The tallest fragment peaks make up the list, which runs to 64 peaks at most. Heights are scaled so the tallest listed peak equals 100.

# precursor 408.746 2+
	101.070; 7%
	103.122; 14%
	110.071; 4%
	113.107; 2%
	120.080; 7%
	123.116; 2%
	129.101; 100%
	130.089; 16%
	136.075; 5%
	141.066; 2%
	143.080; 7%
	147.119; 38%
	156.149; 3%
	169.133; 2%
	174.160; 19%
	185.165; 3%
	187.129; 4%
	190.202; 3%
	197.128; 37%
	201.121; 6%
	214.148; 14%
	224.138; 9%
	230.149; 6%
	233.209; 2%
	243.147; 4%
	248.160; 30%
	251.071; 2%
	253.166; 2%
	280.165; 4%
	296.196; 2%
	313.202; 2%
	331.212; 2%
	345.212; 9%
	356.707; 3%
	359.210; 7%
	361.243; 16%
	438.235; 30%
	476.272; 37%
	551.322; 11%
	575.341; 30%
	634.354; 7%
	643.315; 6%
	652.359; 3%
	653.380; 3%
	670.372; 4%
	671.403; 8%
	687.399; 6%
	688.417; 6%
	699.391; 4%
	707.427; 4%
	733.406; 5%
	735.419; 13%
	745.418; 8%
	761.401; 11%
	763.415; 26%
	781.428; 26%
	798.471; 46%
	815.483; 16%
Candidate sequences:
  QLVDITK (secure)
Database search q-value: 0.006
Measured neutral mass: 815.477 Da
Residues whose order the peaks leave open: none
Ions assigned:
101.07  a1
129.10  y1-H2O
224.14  b2-H2O
230.15  y2-H2O
248.16  y2
361.24  y3
438.24  b4-H2O
476.27  y4
551.32  b5-H2O
575.34  y5
652.36  b6-H2O
670.37  b6
671.40  y6-NH3
688.42  y6

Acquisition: Digestion was done with trypsin.